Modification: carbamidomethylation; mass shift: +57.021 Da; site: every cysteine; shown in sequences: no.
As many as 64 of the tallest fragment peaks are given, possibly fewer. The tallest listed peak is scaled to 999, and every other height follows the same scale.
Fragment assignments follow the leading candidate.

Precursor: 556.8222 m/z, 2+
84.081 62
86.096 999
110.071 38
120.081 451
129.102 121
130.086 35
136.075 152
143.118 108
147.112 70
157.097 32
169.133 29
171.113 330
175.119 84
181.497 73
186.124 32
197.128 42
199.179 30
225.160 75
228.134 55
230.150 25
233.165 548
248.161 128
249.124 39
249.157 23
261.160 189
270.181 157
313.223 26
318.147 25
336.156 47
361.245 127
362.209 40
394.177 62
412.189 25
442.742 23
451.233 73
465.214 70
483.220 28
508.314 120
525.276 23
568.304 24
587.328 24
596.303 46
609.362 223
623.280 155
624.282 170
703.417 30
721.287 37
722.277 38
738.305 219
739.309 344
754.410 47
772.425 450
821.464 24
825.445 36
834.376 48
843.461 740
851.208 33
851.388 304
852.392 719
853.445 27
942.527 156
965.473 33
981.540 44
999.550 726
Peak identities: L/I immonium at 86.10, y7 at 843.46, y9 at 999.55, int(FL-28) at 233.17, F immonium at 120.08, y6 at 772.43, b2 at 171.11, y5 at 609.36, int(FL) at 261.16, b3 at 270.18, y8 at 942.53, Y immonium at 136.08, y2 at 248.16, y3 at 361.25, y1-18 at 129.10, y4 at 508.31, a2 at 143.12, y1 at 147.11, K-17 immonium at 84.08, int(YTF-18) at 394.18, int(GVA) at 228.13, y6-18 at 754.41, int(AYT) at 336.16, y9-18 at 981.54, int(TFL) at 362.21, int(TF) at 249.12, y7-18 at 825.45, y1-17 at 130.09, int(GV) at 157.10, int(AYTF) at 483.22, int(YTF) at 412.19, int(AYT-18) at 318.15, y2-18 at 230.15
Top candidate: IGVAYTFLTK (confidence 0.99)
PTMs: none | Formula: C54H85N11O14 | Calculated monoisotopic mass: 1111.6277 Da | Precursor error: +1.9 ppm | Matched intensity: 69%

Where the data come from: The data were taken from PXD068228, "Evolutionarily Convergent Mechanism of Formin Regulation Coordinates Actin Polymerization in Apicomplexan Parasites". The sample originates from Toxoplasma gondii ME49. Sample conditions: strain: ME49; extract: in-gel tryptic digest. Protein cleavage by trypsin. Acquisition was done on Orbitrap Eclipse.